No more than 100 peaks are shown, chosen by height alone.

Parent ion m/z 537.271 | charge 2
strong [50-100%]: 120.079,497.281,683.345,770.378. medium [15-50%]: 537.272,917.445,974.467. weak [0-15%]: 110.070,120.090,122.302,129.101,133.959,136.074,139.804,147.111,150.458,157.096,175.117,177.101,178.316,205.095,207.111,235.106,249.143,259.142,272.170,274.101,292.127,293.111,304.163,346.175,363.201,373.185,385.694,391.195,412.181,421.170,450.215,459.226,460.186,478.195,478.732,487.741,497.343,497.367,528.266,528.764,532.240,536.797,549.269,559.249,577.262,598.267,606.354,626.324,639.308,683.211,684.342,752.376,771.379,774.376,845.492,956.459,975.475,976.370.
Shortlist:
1. VGFSGEPQPR | very strong
PTMs: none
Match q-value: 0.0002
Matched peaks: 120.079 (immonium F), 129.101 (a2), 157.096 (b2), 175.117 (y1), 177.101 (GF-CO internal), 205.095 (GF internal), 207.111 (FS-CO internal), 235.106 (FS internal), 272.170 (y2), 274.101 (SGE internal), 292.127 (GFS internal), 304.163 (b3), 363.201 (a4), 373.185 (b4-H2O), 385.694 (y7++), 391.195 (b4), 412.181 (GEPQ internal), 421.170 (FSGE internal), 450.215 (y8-H2O++), 459.226 (y8++), 478.732 (y9-H2O++), 487.741 (y9++), 497.281 (y4), 528.266 (precursor-H2O++), 528.764 (precursor-H2O++ M+1), 537.272 (precursor++), 549.269 (a6), 559.249 (b6-H2O), 577.262 (b6), 626.324 (y5), 683.345 (y6), 752.376 (y7-H2O), 770.378 (y7), 771.379 (y7 M+1), 917.445 (y8), 956.459 (y9-H2O), 974.467 (y9), 975.475 (y9 M+1)

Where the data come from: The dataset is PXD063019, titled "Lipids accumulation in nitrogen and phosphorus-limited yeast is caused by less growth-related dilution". Organisms in this study: Yarrowia lipolytica and Rhodotorula toruloides. enzyme=trypsin. Fragmentation technique: HCD.